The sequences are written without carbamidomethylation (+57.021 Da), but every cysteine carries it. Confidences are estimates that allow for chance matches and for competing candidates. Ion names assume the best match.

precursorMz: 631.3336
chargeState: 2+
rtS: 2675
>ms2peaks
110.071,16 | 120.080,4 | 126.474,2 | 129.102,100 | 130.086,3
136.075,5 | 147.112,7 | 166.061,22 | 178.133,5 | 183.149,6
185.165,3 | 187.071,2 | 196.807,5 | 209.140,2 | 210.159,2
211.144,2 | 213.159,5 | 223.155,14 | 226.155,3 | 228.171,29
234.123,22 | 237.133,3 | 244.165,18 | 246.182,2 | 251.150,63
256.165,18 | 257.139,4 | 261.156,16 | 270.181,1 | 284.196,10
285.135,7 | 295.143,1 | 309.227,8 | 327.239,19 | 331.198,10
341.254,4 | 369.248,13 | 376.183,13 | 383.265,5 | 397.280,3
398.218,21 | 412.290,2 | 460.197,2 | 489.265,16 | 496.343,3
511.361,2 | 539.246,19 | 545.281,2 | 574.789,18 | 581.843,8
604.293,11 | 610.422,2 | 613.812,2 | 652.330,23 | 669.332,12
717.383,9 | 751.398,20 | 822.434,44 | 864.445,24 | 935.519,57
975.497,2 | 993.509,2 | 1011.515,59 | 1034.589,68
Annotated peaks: 110.071 (imm H); 120.080 (imm F); 129.102 (y1-H2O+); 130.086 (y1-NH3+); 147.112 (y1+); 223.155 (a2+); 226.155 (y2-H2O+); 244.165 (y2+); 251.150 (b2+); 331.198 (y3+); 398.218 (b3+); 489.265 (y5+); 545.281 (b4+); 574.789 (y10++); 604.293 (y6+); 717.383 (y7+); 864.445 (y8+); 993.509 (y9-H2O+); 1011.515 (y9+)
Sequences that fit:
1. LHFFIDGTSPK, probability 0.99
Modified residues: none
Calculated mass: 1260.6503 Da
Intensity explained: 44%
Species: Sordaria macrospora
Measured neutral mass: 1260.653 Da
Specificity: one end was not made by the enzyme
Order not fixed by the main ion series: G7-T8

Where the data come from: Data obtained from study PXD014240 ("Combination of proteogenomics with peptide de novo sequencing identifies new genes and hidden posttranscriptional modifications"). Organism: Sordaria macrospora. Sample details: strain: R19027 (wild type); genotype: wild type; genome: PRJNA391581; material: mycelium; time: 7 days; medium: BMM liquid medium; method: trypsin digestion, pH 8. Proteins were subjected to digestion with trypsin.